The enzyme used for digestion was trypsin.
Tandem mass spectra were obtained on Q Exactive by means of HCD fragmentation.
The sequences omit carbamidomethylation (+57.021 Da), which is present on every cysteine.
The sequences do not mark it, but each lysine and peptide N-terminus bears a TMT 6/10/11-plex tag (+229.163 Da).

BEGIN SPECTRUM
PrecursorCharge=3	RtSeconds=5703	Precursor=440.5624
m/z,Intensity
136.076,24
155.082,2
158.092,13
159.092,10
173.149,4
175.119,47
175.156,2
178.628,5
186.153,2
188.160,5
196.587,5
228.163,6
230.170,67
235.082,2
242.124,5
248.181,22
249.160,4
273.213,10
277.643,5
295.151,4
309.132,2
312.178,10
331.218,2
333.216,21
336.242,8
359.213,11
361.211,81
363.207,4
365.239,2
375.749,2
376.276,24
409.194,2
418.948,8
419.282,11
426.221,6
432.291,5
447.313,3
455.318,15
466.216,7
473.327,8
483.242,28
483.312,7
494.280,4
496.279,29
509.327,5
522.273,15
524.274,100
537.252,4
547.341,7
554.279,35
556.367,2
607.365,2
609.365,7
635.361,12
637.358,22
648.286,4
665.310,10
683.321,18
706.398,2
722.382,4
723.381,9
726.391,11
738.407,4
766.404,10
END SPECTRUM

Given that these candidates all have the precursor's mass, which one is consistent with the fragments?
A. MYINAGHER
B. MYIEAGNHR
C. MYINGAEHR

Candidate B. Looking at matched b and y ions, we get 5 for A, 12 for B and 6 for C.

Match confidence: confident, 99%
Ion assignments: 524.274 (b2); 361.211 (b1); 230.170 (intact tag); 175.119 (y1); 554.279 (y5); 496.279 (a2); 483.242 (y4); 136.076 (immonium Y); 637.358 (b3); 333.216 (a1); 683.321 (y6); 158.092 (y1-NH3); 312.178 (y2); 665.310 (y6-H2O); 766.404 (b4); 609.365 (a3); 466.216 (y4-NH3); 426.221 (y3); 277.643 (y5 2+); 242.124 (y4 2+); 295.151 (y2-NH3); 537.252 (y5-NH3); 738.407 (a4); 409.194 (y3-NH3); 309.132 (internal GNH)